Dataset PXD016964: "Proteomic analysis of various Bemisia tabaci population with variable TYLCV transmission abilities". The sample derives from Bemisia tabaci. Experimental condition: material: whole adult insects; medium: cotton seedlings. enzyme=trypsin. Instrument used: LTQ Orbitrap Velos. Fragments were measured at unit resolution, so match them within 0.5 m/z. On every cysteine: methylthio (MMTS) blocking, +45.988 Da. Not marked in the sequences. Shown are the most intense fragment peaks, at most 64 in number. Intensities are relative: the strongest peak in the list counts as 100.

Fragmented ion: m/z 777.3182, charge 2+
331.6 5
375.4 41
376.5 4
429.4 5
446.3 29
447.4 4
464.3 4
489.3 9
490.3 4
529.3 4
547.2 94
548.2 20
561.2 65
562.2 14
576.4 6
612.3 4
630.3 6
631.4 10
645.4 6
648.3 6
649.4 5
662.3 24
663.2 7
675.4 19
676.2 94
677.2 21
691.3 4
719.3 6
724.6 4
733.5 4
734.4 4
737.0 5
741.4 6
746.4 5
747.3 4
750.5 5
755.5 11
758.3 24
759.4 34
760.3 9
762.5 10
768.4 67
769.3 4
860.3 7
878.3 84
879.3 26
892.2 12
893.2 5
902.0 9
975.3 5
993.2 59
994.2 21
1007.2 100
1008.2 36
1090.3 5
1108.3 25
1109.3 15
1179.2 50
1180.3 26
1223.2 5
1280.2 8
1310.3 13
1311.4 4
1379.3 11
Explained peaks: y3 = 375.4, y3 13C = 376.5, b4 = 446.3, b4 13C = 447.4, y5-H2O = 529.3, y5 = 547.2, y5 13C = 548.2, b5 = 561.2, b5 13C = 562.2, y11^2 = 612.3, a6 = 648.3, y6 = 662.3, y6 13C = 663.2, b6 = 676.2, b6 13C = 677.2, precursor-H2O^2 = 768.4, y8-H2O = 860.3, y8 = 878.3, y8 13C = 879.3, b8 = 892.2, b8 13C = 893.2, y9-H2O = 975.3, y9 = 993.2, y9 13C = 994.2, b9 = 1007.2, b9 13C = 1008.2, y10-H2O = 1090.3, y10 = 1108.3, y10 13C = 1109.3, b11 = 1179.2, b11 13C = 1180.3, b12 = 1280.2, y12 = 1310.3, y12 13C = 1311.4, b13 = 1379.3
Match: SRSDDDSEDGDTVR (99%)
Monoisotopic mass: 1552.6237 Da
Error: -1.2 ppm
Share of listed intensity explained: 81%
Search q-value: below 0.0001
Precursor neutral mass: 1552.622 Da